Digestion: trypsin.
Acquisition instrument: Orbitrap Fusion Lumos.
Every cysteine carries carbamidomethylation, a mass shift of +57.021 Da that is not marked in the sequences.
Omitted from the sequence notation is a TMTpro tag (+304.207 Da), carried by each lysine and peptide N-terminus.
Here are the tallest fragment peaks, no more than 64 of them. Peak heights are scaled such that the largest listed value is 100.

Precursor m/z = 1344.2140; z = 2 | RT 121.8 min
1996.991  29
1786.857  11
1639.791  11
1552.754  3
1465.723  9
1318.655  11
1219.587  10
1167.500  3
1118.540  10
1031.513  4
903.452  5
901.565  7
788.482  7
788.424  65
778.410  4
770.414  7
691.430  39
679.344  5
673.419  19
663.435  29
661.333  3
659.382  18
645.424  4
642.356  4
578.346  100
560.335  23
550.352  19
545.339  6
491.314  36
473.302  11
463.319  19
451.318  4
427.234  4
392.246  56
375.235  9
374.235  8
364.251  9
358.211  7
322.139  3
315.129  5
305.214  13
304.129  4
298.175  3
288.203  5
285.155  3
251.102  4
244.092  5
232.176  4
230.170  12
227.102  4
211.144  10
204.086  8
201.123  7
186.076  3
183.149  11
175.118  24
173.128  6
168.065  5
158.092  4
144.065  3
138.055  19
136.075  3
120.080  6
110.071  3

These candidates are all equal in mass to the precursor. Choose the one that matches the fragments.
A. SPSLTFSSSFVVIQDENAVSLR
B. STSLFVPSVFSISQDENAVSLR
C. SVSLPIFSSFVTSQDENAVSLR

Choice C (SVSLPIFSSFVTSQDENAVSLR). The matched b and y ions number 9 for A, 12 for B and 22 for C.

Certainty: 0.99
Marked peaks:
175.118 → y1 +R
288.203 → y2 +L
375.235 → y3 +S
545.339 → y5 +AV
659.382 → y6 +N
788.424 → y7 +E
903.452 → y8 +D
1031.513 → y9 +Q
1118.540 → y10 +S
1219.587 → y11 +T
1318.655 → y12 +V
1465.723 → y13 +F
1552.754 → y14 +S
1639.791 → y15 +S
1786.857 → y16 +F
1996.991 → y18 +PI
392.246 → b1 +S
491.314 → b2 +V
578.346 → b3 +S
691.430 → b4 +L
788.482 → b5 +P
901.565 → b6 +I
158.092 → y1-NH3
358.211 → y3-NH3
642.356 → y6-NH3
770.414 → y7-H2O
473.302 → b2-H2O
560.335 → b3-H2O
673.419 → b4-H2O
364.251 → a1
463.319 → a2
550.352 → a3
663.435 → a4
173.128 → internal SL-CO
183.149 → internal LP-CO
201.123 → internal SL
211.144 → internal LP
244.092 → internal QD
285.155 → internal NAV
298.175 → internal SLP
304.129 → internal FSS-H2O
315.129 → internal ENA
322.139 → internal FSS
679.344 → internal PIFSSF
120.080 → imm. F
305.214 → cleaved tag